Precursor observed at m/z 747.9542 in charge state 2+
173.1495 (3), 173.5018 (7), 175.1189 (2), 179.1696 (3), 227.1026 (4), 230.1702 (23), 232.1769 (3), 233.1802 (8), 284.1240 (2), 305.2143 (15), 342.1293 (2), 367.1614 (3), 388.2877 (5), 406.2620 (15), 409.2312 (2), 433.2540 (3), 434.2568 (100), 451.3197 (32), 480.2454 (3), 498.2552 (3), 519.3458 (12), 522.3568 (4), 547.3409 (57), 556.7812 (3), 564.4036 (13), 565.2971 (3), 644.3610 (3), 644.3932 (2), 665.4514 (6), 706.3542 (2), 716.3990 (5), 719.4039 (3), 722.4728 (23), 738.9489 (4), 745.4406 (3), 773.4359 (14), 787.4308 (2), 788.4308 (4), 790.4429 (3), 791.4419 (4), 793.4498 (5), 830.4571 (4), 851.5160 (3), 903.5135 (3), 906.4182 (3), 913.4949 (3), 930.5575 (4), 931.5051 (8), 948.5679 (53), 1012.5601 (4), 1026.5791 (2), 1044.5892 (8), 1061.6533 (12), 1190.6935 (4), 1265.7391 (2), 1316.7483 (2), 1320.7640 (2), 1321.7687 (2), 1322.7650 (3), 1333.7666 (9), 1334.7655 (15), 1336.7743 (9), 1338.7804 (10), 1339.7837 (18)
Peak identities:
227.10 → PE internal
284.12 → PEG internal
305.21 → tag ion
406.26 → a1
434.26 → b1
451.32 → y1
498.26 → PEGTL internal
519.35 → a2
547.34 → b2
564.40 → y2
644.39 → b3
665.45 → y3
722.47 → y4
738.95 → precursor-H2O^2
745.44 → a4
773.44 → b4
830.46 → b5
851.52 → y5
903.51 → a6
913.49 → b6-H2O
930.56 → y6-H2O
931.51 → b6
948.57 → y6
1026.58 → b7-H2O
1044.59 → b7
1061.65 → y7
Proposed sequence: (tmtpro)-ELPEGTLK(tmtpro) - 99%
Modified residues: a TMTpro tag on the N-terminus and a TMTpro tag on K8 | Elemental formula: C55[13C]14H117N11[15N]4O20 | Precursor error: -0.8 ppm | Intensity explained: 68% | Bond coverage: 7 of 7 | Source protein: Guanylate cyclase soluble subunit alpha-2 (Gucy1a2, Q9WVI4) | Protein positions: 227-234 | Organism: Rattus norvegicus

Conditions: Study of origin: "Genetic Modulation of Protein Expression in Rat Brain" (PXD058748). Derived from Rattus norvegicus. Recorded for this sample: material: whole brain. Enzymatic digestion was performed using trypsin. Data were collected with HCD fragmentation on Orbitrap Fusion.